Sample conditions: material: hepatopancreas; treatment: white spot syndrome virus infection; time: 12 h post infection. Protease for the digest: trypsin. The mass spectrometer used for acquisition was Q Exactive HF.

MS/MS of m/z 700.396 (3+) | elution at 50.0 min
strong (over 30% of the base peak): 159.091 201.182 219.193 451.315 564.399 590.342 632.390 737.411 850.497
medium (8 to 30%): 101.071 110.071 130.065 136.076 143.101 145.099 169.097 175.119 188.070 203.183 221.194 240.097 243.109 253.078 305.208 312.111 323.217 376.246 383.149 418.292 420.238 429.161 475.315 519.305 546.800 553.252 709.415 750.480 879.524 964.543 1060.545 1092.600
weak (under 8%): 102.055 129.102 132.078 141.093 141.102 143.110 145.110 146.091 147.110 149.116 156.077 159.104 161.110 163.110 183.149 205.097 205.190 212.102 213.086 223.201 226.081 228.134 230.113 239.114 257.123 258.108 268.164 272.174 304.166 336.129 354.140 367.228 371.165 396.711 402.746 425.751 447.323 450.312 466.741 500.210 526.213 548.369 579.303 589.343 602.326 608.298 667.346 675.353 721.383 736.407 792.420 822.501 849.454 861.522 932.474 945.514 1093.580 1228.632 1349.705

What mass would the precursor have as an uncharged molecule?
Neutral mass: 2098.166 Da; formula: (m/z − 1.00728) × 3.

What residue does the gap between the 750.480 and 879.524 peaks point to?
Measured gap 129.044 versus residue mass 129.043: a match to glutamate (E).

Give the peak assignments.
451.315: y1, 564.399: y2, 750.480: y3, 879.524: y4, 376.246: b1, 475.315: b2, 590.342: b3, 737.411: b4, 850.497: b5, 964.543: b6, 1092.600: b7, 1349.705: b9, 367.228: y3-NH3^2, 861.522: y4-H2O, 447.323: a2, 709.415: a4, 822.501: a5, 371.165: internal NQQ, 500.210: internal NQQE, 101.071: Imm-Q, 102.055: Imm-E, 159.091: Imm-W

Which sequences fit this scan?
[+304.2054]-AVDFINQQEWIK[+304.2054] [very strong]

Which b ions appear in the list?
b1, b2, b3, b4, b5, b6, b7 and b9.

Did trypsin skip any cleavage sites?
None present.

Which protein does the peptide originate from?
Carboxypeptidase (C7M84_023805, A0A3R7QLR9), residues 274 to 285 (not unique: other genes encoding it, 1).

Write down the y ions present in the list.
y1, y2, y3 and y4.